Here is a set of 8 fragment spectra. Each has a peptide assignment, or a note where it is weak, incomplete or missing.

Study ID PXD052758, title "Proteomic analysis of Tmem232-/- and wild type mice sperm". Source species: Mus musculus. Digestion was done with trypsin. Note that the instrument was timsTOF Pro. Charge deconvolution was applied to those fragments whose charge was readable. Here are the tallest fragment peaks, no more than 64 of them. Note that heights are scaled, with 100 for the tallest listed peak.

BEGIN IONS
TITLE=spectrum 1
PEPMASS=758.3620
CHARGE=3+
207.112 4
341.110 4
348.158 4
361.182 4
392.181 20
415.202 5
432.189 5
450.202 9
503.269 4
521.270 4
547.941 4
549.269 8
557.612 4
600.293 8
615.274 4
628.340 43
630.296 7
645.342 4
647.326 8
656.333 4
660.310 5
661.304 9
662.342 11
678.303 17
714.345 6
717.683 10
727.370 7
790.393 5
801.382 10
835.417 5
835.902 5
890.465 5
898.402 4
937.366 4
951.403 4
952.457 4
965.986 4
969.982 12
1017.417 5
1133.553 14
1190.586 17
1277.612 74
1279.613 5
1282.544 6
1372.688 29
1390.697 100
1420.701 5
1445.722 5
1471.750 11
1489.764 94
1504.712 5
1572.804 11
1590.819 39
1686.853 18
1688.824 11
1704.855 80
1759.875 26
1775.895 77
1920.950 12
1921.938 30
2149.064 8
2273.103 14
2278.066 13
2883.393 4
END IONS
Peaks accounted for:
361.18	y3
392.18	b3
678.30	b6
890.47	b8
660.31	b6-H2O
First choice: DLYANTVLSGGTTMYPDIADR
Estimated confidence: about even, 60%

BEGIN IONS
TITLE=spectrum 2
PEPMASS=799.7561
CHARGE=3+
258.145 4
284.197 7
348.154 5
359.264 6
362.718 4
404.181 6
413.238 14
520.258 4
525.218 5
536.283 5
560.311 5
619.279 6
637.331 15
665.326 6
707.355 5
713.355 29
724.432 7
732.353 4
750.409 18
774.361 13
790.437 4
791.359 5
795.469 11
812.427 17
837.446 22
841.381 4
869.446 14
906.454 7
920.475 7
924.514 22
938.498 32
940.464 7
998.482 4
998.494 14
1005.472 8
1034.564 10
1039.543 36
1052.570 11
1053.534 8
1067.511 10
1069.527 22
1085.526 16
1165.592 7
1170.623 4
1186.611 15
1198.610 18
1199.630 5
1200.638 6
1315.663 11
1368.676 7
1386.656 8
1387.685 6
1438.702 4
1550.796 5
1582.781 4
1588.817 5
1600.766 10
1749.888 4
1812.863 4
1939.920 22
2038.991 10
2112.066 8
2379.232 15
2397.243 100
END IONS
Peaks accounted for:
359.26	y3
724.43	y6
362.72	y6^2
795.47	y7
924.51	y8
1052.57	y9
1199.63	y10
713.36	b6
812.43	b7
869.45	b8
998.49	b9
1085.53	b10
1198.61	b11
1939.92	b17
2038.99	b18
1069.53	b19^2
1034.56	y9-H2O
1067.51	b10-H2O
2397.24	p
1200.64	y10 13C
First choice: QRVEAEVGESLFQEAHEVVLK
Estimated confidence: almost certain, 98%

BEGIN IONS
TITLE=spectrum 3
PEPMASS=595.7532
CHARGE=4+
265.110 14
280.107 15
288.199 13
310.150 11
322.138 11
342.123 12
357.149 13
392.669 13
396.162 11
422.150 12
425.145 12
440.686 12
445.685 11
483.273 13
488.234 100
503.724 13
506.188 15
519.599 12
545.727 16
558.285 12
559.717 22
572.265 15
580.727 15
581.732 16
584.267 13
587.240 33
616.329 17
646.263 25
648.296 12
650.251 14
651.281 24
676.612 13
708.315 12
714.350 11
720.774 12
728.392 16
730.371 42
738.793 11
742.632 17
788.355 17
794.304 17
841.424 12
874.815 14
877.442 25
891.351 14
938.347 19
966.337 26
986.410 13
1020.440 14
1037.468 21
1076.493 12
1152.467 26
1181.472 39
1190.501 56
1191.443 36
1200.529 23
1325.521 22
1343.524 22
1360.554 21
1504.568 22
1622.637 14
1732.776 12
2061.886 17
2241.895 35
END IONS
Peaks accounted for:
488.23	y4
616.33	y5
730.37	y6
877.44	y7
1037.47	y8
1200.53	y9
966.34	b7
1343.52	b10
1020.44	y8-NH3
581.73	b9-H2O^2
1325.52	b10-H2O
986.41	b15-H2O^2
938.35	a7
1190.50	p^2
422.15	int(C(cam)FN)
425.15	int(TYC(cam))
506.19	int(C(cam)GKC(cam))
First choice: HYC(cam)GKC(cam)C(cam)LTYC(cam)FNKPEDK
Estimated confidence: highly likely, 90%

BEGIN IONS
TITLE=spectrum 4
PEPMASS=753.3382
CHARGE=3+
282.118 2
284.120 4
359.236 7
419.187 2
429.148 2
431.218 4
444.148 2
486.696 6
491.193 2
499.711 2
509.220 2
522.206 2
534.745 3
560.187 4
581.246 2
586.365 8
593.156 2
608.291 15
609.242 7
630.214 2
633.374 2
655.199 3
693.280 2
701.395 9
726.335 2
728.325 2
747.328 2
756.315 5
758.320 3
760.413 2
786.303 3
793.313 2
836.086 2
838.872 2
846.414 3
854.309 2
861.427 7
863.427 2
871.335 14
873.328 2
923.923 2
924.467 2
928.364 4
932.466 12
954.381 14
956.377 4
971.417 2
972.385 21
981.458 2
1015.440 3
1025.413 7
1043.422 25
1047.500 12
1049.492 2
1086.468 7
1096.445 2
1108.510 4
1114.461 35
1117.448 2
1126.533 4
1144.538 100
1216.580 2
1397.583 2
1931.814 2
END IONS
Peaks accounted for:
359.24	y3
586.37	y5
701.40	y6
861.43	y7
431.22	y7^2
932.47	y8
1047.50	y9
1144.54	y10
608.29	y11^2
609.24	b4
756.32	b5
871.34	b6
972.39	b7
486.70	b7^2
1043.42	b8
522.21	b8^2
1114.46	b9
1397.58	b12
1126.53	y10-H2O
429.15	b3-NH3
854.31	b6-NH3
954.38	b7-H2O
1025.41	b8-H2O
1096.45	b9-H2O
581.25	a4
1086.47	a9
747.33	p-H2O^3
First choice: REC(cam)YFDTAAPDAC(cam)DNILAR
Estimated confidence: almost certain, 99%

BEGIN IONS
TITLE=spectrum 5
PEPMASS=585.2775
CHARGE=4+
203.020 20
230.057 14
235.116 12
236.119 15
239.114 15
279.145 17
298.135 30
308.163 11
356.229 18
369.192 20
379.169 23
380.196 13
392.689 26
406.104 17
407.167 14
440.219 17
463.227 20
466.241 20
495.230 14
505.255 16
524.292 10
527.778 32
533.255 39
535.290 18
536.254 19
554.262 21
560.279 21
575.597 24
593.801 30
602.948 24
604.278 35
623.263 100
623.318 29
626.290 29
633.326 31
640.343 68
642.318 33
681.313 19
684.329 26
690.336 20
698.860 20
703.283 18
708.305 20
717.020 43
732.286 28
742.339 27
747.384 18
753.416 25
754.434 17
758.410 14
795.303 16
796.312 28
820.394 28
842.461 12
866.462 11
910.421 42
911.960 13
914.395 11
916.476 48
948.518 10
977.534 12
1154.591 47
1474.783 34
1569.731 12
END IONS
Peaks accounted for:
640.34	y5
753.42	y6
916.48	y7
1154.59	y9
642.32	y10^2
698.86	y11^2
466.24	y11^3
690.34	y16^3
407.17	b4
795.30	b7
356.23	y3-H2O
623.32	y5-NH3
633.33	y10-H2O^2
379.17	a4
463.23	int(DPHL)
First choice: GDPHLC(cam)DFLETHYLHEQVK
Estimated confidence: almost certain, 99%

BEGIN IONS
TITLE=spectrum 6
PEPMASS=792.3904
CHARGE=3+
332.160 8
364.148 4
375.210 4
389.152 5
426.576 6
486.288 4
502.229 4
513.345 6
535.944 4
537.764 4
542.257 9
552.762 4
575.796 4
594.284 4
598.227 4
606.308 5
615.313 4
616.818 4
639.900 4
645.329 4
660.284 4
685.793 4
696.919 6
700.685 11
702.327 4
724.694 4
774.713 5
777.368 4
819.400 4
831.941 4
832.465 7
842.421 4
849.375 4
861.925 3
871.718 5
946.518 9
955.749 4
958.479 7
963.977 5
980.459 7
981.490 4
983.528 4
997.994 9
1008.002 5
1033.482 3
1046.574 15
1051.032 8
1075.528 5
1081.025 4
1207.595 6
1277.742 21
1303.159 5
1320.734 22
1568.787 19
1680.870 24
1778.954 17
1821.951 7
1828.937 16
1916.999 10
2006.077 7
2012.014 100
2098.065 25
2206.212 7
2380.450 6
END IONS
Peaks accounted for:
606.31	y5
980.46	y8
1207.60	y10
1680.87	y14
2012.01	y17
364.15	b3
1075.53	y9-H2O
645.33	y11-NH3^2
997.99	b17-H2O^2
332.16	int(FSP)
First choice: EFSPSFINFVNLC(cam)LTKDESK
Estimated confidence: highly likely, 90%

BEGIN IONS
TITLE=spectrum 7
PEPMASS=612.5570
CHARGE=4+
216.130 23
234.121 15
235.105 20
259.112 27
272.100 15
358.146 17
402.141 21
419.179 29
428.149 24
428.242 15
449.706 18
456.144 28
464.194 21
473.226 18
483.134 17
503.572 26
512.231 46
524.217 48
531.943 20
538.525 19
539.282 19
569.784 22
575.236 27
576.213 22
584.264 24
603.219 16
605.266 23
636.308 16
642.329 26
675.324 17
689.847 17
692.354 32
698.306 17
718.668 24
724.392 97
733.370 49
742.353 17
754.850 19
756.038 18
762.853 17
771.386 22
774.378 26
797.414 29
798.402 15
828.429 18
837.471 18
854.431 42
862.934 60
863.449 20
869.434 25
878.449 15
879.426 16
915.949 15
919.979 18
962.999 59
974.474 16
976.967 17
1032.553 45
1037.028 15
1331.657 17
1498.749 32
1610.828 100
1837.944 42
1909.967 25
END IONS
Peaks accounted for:
512.23	y4
724.39	y6
837.47	y7
692.35	y12^2
1610.83	y14
862.93	y15^2
1837.94	y16
963.00	y17^2
642.33	y17^3
797.41	y14-NH3^2
854.43	y15-NH3^2
358.15	b3-H2O
234.12	a2
First choice: FNNFSLNLNTNHGHILVDYSK
Estimated confidence: highly likely, 90%

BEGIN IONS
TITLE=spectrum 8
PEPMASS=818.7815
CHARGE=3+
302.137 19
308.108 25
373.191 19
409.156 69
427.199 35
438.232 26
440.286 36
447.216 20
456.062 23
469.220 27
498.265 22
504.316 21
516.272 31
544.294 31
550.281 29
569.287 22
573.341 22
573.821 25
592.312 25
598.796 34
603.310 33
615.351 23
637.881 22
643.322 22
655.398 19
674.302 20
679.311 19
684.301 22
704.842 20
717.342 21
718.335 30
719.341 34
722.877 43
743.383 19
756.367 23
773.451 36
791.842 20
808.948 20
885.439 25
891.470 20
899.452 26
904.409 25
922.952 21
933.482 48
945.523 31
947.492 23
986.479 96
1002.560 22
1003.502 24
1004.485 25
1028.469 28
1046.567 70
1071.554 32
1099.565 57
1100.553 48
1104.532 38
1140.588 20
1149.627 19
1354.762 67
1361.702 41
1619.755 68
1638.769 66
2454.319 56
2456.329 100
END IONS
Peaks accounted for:
773.45	y7
933.48	y8
1046.57	y9
743.38	b6
986.48	b8
1099.57	b9
550.28	b9^2
1071.55	a9
2454.32	p
First choice: DLVRVC(cam)ENIPIVLC(cam)GNKVDIK
Estimated confidence: highly likely, 90%